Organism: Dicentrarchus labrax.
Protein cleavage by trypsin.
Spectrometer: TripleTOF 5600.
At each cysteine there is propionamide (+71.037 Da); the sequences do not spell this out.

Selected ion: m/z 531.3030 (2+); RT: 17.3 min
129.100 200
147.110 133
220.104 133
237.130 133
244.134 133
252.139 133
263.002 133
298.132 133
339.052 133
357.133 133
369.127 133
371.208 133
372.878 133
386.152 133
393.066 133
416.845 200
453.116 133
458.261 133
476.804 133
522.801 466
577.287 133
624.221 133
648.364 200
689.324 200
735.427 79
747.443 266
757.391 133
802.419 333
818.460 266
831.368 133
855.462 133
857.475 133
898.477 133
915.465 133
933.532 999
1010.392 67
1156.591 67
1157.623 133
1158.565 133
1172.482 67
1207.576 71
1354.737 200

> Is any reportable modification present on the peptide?
No, there is none to report.

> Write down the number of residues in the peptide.
Residues: 10.

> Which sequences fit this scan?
{"KDAVGMSLIK": "98%"}

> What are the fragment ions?
244.134: b_2 | 458.261: b_9^2 | 522.801: parent-NH3^2 | 648.364: y_6 | 689.324: b_7 | 747.443: y_7 | 802.419: b_8 | 898.477: b_9-NH3

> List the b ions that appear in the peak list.
b2, b7, b8 and b9.

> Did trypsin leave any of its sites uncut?
1; cleavage was missed after K1.